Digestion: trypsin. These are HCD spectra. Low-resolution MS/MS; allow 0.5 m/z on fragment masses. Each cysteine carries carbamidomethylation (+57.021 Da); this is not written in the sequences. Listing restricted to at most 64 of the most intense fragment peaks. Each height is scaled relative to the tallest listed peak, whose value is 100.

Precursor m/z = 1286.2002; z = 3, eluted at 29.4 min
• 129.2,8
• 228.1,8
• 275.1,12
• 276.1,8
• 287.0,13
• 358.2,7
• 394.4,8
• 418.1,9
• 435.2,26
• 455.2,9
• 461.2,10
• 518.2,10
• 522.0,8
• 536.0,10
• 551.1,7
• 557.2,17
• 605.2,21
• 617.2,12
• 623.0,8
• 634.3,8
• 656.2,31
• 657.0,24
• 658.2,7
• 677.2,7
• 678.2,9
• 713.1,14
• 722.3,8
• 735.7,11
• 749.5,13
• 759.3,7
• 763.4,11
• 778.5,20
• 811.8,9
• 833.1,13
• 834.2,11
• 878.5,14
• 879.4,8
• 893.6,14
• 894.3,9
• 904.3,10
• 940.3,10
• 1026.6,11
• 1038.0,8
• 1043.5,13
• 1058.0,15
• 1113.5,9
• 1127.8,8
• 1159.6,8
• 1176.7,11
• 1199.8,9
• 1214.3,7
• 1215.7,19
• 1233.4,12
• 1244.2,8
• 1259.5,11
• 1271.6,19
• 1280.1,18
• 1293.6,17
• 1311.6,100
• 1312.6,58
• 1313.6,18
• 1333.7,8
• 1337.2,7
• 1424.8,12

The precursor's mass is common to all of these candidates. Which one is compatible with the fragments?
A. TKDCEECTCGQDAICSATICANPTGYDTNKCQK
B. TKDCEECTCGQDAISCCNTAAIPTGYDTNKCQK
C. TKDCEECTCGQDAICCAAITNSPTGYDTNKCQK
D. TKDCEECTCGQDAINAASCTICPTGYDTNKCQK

Option B. Matched b and y fragment ions: 15 for A, 19 for B, 14 for C and 15 for D.

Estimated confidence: very strong, 98%
Explained peaks:
- 129.2: y1-18
- 275.1: y2
- 418.1: y3-17
- 435.2: y3
- 617.2: b5-17
- 634.3: b5
- 656.2: y11^2+
- 677.2: y5
- 713.1: y12^2+
- 763.4: b6
- 778.5: y6 or b13^2+
- 878.5: b15^2+
- 893.6: y7
- 1113.5: y9
- 1293.6: y11-18
- 1311.6: y11
- 1312.6: y11 iso1
- 1337.2: y24^2+
- 1424.8: y12